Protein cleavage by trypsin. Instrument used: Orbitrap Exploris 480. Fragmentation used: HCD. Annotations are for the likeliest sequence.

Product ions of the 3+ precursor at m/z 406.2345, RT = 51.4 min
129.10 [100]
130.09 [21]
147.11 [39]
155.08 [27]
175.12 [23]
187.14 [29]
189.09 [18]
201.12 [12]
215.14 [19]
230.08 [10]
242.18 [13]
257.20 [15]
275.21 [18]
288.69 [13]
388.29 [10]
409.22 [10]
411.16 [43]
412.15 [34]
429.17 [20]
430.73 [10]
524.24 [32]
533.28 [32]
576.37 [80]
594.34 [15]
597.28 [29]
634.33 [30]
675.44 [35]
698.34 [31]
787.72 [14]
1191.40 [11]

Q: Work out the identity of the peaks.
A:
- 129.10: y1-H2O
- 130.09: y1-NH3
- 147.11: y1
- 187.14: int TL-CO
- 189.09: int ST
- 215.14: int TL
- 230.08: int ND
- 275.21: y2
- 288.69: y5++
- 388.29: y3
- 411.16: b4-H2O
- 412.15: b4-NH3
- 429.17: b4
- 524.24: b5-H2O
- 576.37: y5
- 675.44: y6

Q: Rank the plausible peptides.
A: QANDLVSTLKK
Posterior probability: 99%

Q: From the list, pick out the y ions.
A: y1, y2, y3, y5 and y6.